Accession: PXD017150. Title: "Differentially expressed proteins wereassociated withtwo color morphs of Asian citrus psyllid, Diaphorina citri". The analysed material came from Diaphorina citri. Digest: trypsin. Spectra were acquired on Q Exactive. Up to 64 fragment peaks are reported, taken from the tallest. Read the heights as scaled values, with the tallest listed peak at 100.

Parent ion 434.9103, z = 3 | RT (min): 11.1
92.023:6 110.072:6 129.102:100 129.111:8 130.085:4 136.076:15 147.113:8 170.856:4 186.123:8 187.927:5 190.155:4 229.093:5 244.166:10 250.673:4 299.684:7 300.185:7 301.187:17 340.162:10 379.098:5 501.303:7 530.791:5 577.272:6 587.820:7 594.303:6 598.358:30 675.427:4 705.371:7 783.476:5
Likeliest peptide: KGGNYGKPSIGPK (prob. 99%)
Calculated mass: 1301.7092 Da; Share of listed intensity explained: 81%; Cleavages seen: 10 of 12; Order taken from the database: N4-Y5, S9-I10
Explained peaks:
y1-H2O	129.10
y1-NH3	130.09
Imm-Y	136.08
y1	147.11
b2	186.12
internal GGN	229.09
y2	244.17
y6(2+)	299.68
y3	301.19
b4-NH3	340.16
y5	501.30
y10(2+)	530.79
b6	577.27
y12(2+)	587.82
y6	598.36
b7	705.37
y8	783.48